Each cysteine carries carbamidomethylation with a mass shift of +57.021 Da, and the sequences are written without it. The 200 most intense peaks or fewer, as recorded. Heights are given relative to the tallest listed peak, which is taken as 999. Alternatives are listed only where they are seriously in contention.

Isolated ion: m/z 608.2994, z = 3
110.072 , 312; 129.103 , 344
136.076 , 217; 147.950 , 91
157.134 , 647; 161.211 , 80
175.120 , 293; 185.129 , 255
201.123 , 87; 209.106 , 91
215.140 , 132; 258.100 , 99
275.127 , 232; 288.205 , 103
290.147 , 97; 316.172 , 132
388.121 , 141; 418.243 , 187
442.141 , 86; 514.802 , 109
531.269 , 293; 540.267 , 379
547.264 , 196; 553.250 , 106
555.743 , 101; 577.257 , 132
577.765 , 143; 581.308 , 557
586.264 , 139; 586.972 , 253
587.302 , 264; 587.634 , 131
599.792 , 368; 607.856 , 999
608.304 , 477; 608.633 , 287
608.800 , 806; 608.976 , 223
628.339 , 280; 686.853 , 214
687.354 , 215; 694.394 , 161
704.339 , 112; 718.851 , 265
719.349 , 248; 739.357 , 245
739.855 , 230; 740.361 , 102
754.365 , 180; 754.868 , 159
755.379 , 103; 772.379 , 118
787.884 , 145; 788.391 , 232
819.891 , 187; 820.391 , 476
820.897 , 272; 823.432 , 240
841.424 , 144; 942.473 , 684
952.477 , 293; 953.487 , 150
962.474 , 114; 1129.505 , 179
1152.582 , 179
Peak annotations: y1+ 175.12 | y2+ 290.15 | y3+ 418.24 | y4+ 581.31 | y5+ 694.39 | y6+ 823.43 | y7+ 952.48 | y9+ 1152.58 | y11++ 718.85 | y12++ 754.37 | y13++ 819.89 | b2+ 185.13 | b3+ 316.17 | b10+ 1129.51 | y11-CH4SO++ 686.85 | y13-CH4SO++ 787.88 | a2+ 157.13 | p-CH4SO+++ 586.97 | p+++ 608.30 | imm(H) 110.07 | imm(Y) 136.08 | p-CH4SO+++ isotope 587.30 | p-CH4SO+++ 2nd isotope 587.63 | p+++ isotope 608.63 | y11-CH4SO++ isotope 687.35 | y11++ isotope 719.35 | y12++ isotope 754.87 | y13-CH4SO++ isotope 788.39 | y7+ isotope 953.49
Peptide call: AIMAHM[Oxidation]TVEEIYKDR [0.99]
Mods: oxidation on M6
Chemical formula: C78H127N21O25S2
Monoisotopic mass: 1821.8753 Da
Error: +0.6 ppm
Matched intensity: 46%
Bonds covered: 11 of 14
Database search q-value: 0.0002
Species: Homo sapiens

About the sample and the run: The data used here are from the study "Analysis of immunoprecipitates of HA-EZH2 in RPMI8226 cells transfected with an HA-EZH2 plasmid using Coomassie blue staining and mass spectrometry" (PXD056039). The sample was obtained from Homo sapiens. The study seeks proteins that interact with EZH2 in the multiple myeloma cell line RPMI8226. Cells transfected with HA-tagged EZH2 were immunoprecipitated with an anti-HA antibody, the precipitate separated by SDS-PAGE, and stained bands analysed by LC-MS/MS; the two runs appear to be search results for bands containing EZH2 and AP2alpha. The sample: strain: RPMI8226; material: myeloma cell line immunoprecipitate; genotype: transfected with HA-EZH2 plasmid; treatment: anti-HA immunoprecipitation (bait HA-EZH2); extract: anti-HA immunoprecipitate, SDS-PAGE gel band, trypsin digest. The protease here was trypsin. The instrument in this experiment was LTQ Orbitrap; ions were fragmented by HCD.